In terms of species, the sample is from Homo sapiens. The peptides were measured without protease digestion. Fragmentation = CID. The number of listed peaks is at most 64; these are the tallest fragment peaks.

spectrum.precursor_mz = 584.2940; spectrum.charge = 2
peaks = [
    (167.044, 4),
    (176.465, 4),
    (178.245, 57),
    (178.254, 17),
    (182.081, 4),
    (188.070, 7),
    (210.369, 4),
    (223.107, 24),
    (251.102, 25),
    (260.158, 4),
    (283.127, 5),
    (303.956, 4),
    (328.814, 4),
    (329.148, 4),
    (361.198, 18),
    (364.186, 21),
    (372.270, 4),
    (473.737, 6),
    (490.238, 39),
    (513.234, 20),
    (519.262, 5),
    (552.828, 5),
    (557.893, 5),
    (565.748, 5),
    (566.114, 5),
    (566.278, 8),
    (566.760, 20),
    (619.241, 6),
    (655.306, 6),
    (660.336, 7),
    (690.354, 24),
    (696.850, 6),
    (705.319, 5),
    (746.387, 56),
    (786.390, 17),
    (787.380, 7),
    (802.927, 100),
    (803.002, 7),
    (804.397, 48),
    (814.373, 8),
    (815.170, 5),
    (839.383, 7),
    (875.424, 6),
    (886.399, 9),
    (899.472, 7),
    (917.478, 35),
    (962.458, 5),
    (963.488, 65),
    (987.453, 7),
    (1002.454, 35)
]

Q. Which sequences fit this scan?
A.
* SYLNTVERW, probability 99%

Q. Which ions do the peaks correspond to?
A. {"a2": 223.107, "b2": 251.102, "y2": 361.198, "b3": 364.186, "b8-NH3 2+": 473.737, "y3": 490.238, "b6-H2O": 660.336, "y5": 690.354, "y6-H2O": 786.390, "y6-NH3": 787.380, "y6": 804.397, "y7-H2O": 899.472, "y7": 917.478, "b8": 963.488}

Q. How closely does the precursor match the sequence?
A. Against the calculated m/z of 584.2933, the error is +1.2 ppm.

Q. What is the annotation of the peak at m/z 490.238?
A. The ion y3 gives the peak at m/z 490.238; it corresponds to the last 3 residues (ERW), charge 1+.

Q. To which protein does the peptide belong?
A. Kelch-like protein 4 (KLHL4, Q9C0H6), residues 535 to 543 (other genes whose proteins hold it: 2).